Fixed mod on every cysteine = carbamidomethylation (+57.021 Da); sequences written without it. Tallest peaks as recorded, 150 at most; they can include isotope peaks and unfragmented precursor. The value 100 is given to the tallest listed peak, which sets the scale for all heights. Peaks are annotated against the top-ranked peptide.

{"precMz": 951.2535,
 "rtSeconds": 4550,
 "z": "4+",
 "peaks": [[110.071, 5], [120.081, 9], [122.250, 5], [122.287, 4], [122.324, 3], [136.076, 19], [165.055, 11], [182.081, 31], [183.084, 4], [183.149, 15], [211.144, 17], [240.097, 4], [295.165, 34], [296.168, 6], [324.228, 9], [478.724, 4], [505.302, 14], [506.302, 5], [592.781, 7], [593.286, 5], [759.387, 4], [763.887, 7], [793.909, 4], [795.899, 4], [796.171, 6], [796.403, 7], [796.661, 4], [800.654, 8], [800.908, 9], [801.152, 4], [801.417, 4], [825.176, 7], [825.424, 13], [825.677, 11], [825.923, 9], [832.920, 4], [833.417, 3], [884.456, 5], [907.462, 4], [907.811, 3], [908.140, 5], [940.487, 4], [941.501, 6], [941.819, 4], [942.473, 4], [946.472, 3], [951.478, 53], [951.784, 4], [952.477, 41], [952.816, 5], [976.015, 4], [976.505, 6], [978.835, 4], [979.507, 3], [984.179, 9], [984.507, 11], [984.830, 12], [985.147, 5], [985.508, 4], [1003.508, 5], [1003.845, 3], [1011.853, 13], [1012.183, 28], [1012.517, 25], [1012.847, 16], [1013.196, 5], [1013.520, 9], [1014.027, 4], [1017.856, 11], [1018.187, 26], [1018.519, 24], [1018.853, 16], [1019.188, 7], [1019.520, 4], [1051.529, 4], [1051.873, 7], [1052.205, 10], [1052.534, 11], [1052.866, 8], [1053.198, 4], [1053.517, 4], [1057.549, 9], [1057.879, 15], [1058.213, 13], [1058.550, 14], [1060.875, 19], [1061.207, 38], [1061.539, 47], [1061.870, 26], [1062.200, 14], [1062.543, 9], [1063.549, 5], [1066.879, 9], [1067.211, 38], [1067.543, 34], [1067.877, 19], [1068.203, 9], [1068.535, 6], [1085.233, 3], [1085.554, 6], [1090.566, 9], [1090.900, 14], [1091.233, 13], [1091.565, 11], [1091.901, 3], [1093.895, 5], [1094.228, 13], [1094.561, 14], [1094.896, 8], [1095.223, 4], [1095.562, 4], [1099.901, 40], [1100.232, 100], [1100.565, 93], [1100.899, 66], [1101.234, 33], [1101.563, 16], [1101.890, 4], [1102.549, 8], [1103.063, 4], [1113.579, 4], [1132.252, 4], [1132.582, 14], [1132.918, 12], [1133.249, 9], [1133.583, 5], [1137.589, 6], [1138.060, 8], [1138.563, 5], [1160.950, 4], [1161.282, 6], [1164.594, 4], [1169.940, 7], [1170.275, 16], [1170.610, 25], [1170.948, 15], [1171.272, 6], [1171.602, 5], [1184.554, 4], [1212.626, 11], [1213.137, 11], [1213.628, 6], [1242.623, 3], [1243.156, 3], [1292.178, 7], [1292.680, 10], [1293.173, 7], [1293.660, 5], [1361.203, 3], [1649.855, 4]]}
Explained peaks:
  182.081 y1 +Y
  295.165 y2 +L
  505.302 y4 +PI
  478.724 b8(2+)
  1184.554 b10 +VE
  592.781 b10(2+)
  940.487 b17(2+)
  976.015 b18(2+) +A
  1137.589 b21(2+) +HDA
  1242.623 b23(2+) +PI
  1292.178 b24(2+) +V
  907.462 b25(3+) +H
  984.179 b27(3+) +TE
  1017.856 b28(3+) +T
  1066.879 b29(3+) +F
  1099.901 b30(3+) +V
  1132.252 b31(3+) +P
  1169.940 b32(3+) +I
  795.899 b14-H2O(2+)
  796.403 b14-NH3(2+)
  324.228 int PIL
  110.071 imm H
  120.081 imm F
  136.076 imm Y
  183.084 y1+i
  296.168 y2+i
  506.302 y4+i
  593.286 b10(2+)+i
  984.507 b27(3+)+i
  1018.187 b28(3+)+i
  1018.519 b28(3+)+2i
  1018.853 b28(3+)+3i
  1100.232 b30(3+)+i
  1100.565 b30(3+)+2i
  1100.899 b30(3+)+3i
  1132.582 b31(3+)+i
  1132.918 b31(3+)+2i
  1133.249 b31(3+)+3i
  1170.275 b32(3+)+i
  1170.610 b32(3+)+2i
  1170.948 b32(3+)+3i
  1292.680 b24(2+)+i
  1293.173 b24(2+)+2i
Peptide candidates:
- VMDRPGHYVEPTIITGLAHDAPIVHTETFVPILY (99%)
Modifications: none
Elemental formula: C176H269N43O49S
Monoisotopic mass: 3800.9600 Da
Precursor error: +6.5 ppm
Backbone bonds with an ion: 15 of 33
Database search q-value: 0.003
Neutral mass: 3800.985 Da
Termini: one end was not made by the enzyme
Order not shown by the fragments: V1-Y8, V9-E10, P11-L17, H19-A21, P22-I23, T26-E27

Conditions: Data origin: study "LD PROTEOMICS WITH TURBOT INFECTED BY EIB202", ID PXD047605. Sample source (organism): Scophthalmus maximus. The peptides come from proteins digested with trypsin. Acquisition: HCD on Q Exactive HF.